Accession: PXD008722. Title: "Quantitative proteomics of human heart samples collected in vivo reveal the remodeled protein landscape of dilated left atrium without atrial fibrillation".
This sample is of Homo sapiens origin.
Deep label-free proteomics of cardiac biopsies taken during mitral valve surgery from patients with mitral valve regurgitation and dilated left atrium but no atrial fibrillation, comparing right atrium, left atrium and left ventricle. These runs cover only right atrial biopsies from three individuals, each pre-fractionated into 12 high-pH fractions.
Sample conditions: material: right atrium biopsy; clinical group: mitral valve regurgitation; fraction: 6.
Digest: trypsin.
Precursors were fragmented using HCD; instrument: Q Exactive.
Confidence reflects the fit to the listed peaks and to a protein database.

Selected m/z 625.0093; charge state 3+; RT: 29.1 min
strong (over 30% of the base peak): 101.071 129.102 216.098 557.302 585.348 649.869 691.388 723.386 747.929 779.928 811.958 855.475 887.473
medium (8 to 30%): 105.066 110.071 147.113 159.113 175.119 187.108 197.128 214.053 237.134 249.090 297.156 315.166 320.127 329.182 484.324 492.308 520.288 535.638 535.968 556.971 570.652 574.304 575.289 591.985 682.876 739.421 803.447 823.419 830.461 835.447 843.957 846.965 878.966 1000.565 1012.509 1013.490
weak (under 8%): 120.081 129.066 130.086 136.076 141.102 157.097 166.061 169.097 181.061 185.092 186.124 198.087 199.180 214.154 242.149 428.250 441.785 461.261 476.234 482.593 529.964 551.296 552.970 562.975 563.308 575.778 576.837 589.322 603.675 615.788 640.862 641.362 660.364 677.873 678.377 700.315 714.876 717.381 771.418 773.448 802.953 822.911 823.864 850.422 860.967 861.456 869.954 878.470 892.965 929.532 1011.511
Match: VSQLM[+15.9949]EWTNKRPVIR
Confidence: 99%
Modified residues: oxidation on M5 | Chemical formula: C82H137N25O23S | Calculated monoisotopic mass: 1872.0040 Da | Intensity explained: 60% | Cleavages seen: 10 of 14 | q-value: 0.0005 | Organism: Homo sapiens | Order taken from the database: N9-R11, P12-I14
Fragment assignments: {"immonium Q": 101.07, "a2": 159.11, "b2-H2O": 169.10, "y1": 175.12, "b2": 187.11, "b3-H2O": 297.16, "b3": 315.17, "internal-SQL": 329.18, "b4": 428.25, "y7++": 441.79, "y4": 484.32, "y8++": 492.31, "y12+++": 520.29, "y13+++": 562.98, "y13+++ 13C": 563.31, "b5": 575.29, "y9-NH3++": 576.84, "y9++": 585.35, "y14+++": 591.99, "p-CH4SO+++": 603.68, "y10-H2O++": 640.86, "y10-NH3++": 641.36, "y10++": 649.87, "y11-CH4SO++": 691.39, "y11-NH3++": 714.88, "y11++": 723.39, "y12-CH4SO++": 747.93, "y12-NH3++": 771.42, "y12++": 779.93, "y13-CH4SO++": 811.96, "y13-NH3++": 835.45, "y13++": 843.96, "y14-CH4SO++": 855.48, "y14-H2O++": 878.47, "y14-NH3++": 878.97, "y14++": 887.47}
Likely co-fragmented peptide: TM[+15.9949]AVLQIEAEK (2+), giving y1 147.11, b2 249.09, b3 320.13, y4 476.23, y5 589.32, y6 717.38, y7 830.46, y8 929.53, y9 1000.57